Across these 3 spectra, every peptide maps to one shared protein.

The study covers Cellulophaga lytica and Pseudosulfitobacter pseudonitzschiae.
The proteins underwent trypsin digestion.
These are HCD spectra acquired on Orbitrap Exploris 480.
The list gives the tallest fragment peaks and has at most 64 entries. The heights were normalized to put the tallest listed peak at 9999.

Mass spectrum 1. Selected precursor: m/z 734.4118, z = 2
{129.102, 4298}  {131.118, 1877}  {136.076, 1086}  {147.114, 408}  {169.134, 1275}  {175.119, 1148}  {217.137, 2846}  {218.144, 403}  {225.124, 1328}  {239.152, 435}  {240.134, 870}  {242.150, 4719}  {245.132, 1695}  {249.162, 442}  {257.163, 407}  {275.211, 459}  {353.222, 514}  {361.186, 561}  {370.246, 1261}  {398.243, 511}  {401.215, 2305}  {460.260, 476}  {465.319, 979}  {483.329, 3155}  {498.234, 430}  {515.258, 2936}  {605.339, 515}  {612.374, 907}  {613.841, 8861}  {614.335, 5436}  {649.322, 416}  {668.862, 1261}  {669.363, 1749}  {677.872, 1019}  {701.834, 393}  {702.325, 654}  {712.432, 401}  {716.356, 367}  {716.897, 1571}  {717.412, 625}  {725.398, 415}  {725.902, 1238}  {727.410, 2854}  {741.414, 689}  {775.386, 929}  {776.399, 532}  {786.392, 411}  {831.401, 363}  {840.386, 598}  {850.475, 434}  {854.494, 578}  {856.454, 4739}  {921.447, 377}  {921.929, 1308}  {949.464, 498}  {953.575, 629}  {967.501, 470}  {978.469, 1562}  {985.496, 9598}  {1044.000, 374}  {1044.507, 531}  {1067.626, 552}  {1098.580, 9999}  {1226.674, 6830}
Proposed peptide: LQKLEELVNPER
Est. probability: 0.99
Peak identities: 175.119 is y1 +R, 401.215 is y3 +PE, 515.258 is y4 +N, 727.410 is y6 +LV, 856.454 is y7 +E, 985.496 is y8 +E, 1098.580 is y9 +L, 1226.674 is y10 +K, 613.841 is y10²⁺, 677.872 is y11²⁺ +Q, 242.150 is b2 +LQ, 370.246 is b3 +K, 483.329 is b4 +L, 612.374 is b5 +E, 741.414 is b6 +E, 854.494 is b7 +L, 953.575 is b8 +V, 498.234 is y4-NH3, 668.862 is y11-H2O²⁺, 669.363 is y11-NH3²⁺, 225.124 is b2-NH3, 353.222 is b3-NH3, 465.319 is b4-H2O, 725.902 is precursor-NH3²⁺, 257.163 is int QK

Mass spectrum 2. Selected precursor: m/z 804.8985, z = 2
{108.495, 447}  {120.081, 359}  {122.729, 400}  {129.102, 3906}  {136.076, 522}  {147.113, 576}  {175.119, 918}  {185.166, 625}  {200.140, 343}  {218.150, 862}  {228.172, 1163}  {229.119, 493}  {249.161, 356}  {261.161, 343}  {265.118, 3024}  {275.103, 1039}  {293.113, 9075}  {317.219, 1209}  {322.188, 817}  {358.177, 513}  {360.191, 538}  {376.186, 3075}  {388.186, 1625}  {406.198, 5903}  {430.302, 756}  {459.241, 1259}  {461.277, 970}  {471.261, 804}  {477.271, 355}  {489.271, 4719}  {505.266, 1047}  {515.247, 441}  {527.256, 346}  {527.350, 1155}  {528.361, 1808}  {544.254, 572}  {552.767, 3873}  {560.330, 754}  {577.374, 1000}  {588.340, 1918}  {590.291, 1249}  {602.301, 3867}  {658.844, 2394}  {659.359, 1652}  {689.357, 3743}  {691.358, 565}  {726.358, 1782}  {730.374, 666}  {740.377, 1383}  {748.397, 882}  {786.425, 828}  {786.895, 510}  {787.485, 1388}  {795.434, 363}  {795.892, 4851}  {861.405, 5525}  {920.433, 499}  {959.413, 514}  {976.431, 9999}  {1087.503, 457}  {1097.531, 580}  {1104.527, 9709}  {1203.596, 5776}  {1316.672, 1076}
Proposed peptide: EYIVKDGDVMHFR
Est. probability: 0.99
Peak identities: 175.119 is y1 +R, 322.188 is y2 +F, 590.291 is y4 +MH, 689.357 is y5 +V, 861.405 is y7 +GD, 976.431 is y8 +D, 1104.527 is y9 +K, 552.767 is y9²⁺, 1203.596 is y10 +V, 602.301 is y10²⁺, 1316.672 is y11 +I, 658.844 is y11²⁺, 740.377 is y12²⁺ +Y, 293.113 is b2 +EY, 406.198 is b3 +I, 505.266 is b4 +V, 920.433 is b8, 959.413 is y8-NH3, 1087.503 is y9-NH3, 544.254 is y9-NH3²⁺, 275.103 is b2-H2O, 388.186 is b3-H2O, 730.374 is b6-H2O, 265.118 is a2, 477.271 is a4, 795.892 is precursor-H2O²⁺, 228.172 is int VK, 515.247 is int VMHF, 120.081 is Imm-F, 136.076 is Imm-Y

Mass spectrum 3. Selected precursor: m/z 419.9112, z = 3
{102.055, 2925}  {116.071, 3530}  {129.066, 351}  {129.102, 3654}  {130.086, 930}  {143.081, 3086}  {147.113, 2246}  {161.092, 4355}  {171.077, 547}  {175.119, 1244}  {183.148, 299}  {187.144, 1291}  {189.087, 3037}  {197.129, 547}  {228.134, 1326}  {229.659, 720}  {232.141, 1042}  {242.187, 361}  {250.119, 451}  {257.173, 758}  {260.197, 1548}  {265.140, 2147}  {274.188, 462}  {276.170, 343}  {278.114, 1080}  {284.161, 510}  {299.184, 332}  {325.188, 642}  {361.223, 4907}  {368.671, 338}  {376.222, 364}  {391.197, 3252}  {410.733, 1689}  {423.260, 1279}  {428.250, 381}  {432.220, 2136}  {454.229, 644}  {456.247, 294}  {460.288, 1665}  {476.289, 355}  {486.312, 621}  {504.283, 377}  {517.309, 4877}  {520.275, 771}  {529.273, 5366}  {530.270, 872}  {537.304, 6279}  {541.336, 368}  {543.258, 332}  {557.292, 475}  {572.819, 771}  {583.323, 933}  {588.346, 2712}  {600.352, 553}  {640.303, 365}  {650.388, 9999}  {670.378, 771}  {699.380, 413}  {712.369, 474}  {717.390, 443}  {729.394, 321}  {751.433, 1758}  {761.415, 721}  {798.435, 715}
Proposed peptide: LKEGLEAGVSVR
Est. probability: 0.99
Peak identities: 175.119 is y1 +R, 274.188 is y2 +V, 361.223 is y3 +S, 460.288 is y4 +V, 517.309 is y5 +G, 588.346 is y6 +A, 717.390 is y7 +E, 572.819 is y11²⁺, 242.187 is b2 +LK, 428.250 is b4 +EG, 541.336 is b5 +L, 670.378 is b6 +E, 798.435 is b8 +AG, 699.380 is y7-H2O, 228.134 is int AGV, 102.055 is Imm-E
Probable co-eluting peptide: STINYIK, charge 2, m/z 419.74; its peaks: 147.113 is y1, 189.087 is b2, 260.197 is y2, 423.260 is y3, 537.304 is y4, 650.388 is y5, 751.433 is y6

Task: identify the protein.
Ribosome-binding ATPase YchF (ychF, F0RCS1, Cellulophaga lytica).

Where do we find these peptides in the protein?
LQKLEELVNPER (49-60), LKEGLEAGVSVR (166-177), EYIVKDGDVMHFR (349-361).

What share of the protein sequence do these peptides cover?
They cover 37 of 364 residues (10%).